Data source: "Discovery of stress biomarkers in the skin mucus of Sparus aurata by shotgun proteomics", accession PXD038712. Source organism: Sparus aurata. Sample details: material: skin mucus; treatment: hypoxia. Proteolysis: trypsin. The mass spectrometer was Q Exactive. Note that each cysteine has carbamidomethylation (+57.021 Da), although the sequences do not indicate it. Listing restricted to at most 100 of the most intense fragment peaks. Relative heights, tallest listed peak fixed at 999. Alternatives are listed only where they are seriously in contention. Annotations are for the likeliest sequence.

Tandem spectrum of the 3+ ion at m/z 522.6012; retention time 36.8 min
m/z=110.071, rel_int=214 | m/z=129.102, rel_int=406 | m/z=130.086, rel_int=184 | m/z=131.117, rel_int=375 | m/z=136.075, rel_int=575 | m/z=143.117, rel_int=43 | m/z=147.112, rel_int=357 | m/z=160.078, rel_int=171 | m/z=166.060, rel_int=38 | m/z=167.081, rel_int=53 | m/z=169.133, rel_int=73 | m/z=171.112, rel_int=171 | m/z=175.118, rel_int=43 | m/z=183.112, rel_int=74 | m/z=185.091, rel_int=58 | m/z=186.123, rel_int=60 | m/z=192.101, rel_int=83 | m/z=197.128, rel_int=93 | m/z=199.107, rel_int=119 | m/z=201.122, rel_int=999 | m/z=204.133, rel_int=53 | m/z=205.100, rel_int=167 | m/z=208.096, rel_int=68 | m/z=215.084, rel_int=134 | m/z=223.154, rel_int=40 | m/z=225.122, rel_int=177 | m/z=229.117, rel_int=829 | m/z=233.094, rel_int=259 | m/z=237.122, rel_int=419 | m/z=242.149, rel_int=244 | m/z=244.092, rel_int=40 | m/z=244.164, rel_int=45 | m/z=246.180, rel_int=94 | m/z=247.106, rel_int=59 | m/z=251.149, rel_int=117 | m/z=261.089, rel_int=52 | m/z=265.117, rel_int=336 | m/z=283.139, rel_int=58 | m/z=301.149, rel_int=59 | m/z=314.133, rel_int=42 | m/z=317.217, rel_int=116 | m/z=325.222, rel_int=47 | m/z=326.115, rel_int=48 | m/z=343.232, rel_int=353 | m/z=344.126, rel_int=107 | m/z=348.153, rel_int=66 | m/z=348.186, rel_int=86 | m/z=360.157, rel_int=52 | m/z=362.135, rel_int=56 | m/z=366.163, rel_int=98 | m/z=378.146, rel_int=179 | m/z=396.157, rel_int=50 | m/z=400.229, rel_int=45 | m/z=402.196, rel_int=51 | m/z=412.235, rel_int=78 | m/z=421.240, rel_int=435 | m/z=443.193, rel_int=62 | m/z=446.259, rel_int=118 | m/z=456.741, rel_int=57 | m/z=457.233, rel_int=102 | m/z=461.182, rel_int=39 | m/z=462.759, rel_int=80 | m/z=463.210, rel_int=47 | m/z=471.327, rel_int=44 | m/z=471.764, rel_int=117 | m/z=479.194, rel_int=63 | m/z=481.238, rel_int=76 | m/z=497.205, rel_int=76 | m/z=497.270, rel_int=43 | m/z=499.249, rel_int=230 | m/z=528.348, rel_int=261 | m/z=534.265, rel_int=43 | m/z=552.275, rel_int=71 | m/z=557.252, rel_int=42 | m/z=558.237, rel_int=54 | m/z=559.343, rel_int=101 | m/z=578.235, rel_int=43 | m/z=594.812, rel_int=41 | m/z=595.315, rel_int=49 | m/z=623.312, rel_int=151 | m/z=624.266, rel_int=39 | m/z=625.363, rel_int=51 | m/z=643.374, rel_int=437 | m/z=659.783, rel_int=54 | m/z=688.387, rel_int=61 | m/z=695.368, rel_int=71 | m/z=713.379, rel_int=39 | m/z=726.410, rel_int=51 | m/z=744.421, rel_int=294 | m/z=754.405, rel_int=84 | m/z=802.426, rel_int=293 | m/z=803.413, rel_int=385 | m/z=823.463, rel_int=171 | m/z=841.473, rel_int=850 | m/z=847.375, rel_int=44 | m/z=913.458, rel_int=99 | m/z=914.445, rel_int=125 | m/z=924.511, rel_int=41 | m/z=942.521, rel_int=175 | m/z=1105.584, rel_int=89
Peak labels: 147.112 [y1 +K] | 246.180 [y2 +V] | 343.232 [y3 +P] | 471.327 [y4 +K] | 528.348 [y5 +G] | 643.374 [y6 +N(deam)] | 744.421 [y7 +T] | 841.473 [y8 +P] | 421.240 [y8++] | 942.521 [y9 +T] | 471.764 [y9++] | 1105.584 [y10 +Y] | 229.117 [b2 +VE] | 360.157 [b3 +M] | 624.266 [b5 +TY] | 129.102 [y1-H2O] | 130.086 [y1-NH3] | 325.222 [y3-H2O] | 726.410 [y7-H2O] | 823.463 [y8-H2O] | 412.235 [y8-H2O++] | 924.511 [y9-H2O] | 462.759 [y9-H2O++] | 594.812 [y11-H2O++] | 443.193 [b4-H2O] | 201.122 [a2] | 169.133 [internal-PV-CO] | 171.112 [internal-TP-CO] | 186.123 [internal-GK] | 197.128 [internal-PV] | 199.107 [internal-TP] | 205.100 [internal-MT-CO] | 215.084 [internal-MT-H2O] | 233.094 [internal-MT] | 237.122 [internal-TY-CO] | 247.106 [internal-TY-H2O] | 261.089 [internal-EM] | 265.117 [internal-TY] | 301.149 [internal-N(deam)GK] | 314.133 [internal-PTN(deam)] | 344.126 [internal-EMT-H2O] | 348.153 [internal-TYT-H2O] | 362.135 [internal-EMT] | 366.163 [internal-TYT] | 378.146 [internal-MTY-H2O] | 396.157 [internal-MTY] | 402.196 [internal-TN(deam)GK] | 497.205 [internal-MTYT] | 499.249 [internal-PTN(deam)GK] | 136.075 [immonium Y] | 595.315 [y11-H2O++ iso1]
Call: VEMTYTPTN(deam)GKPVK
Estimated confidence: high
Molecular formula: C69H112N16O23S
Theoretical neutral mass: 1564.7807 Da
Precursor mass error: +0.7 ppm
Matched intensity: 69%
Cleavages seen: 12 of 13
Source protein: Isocitrate dehydrogenase [NADP] (IDH1, A0A671YFF8)
Order taken from the database: V1-E2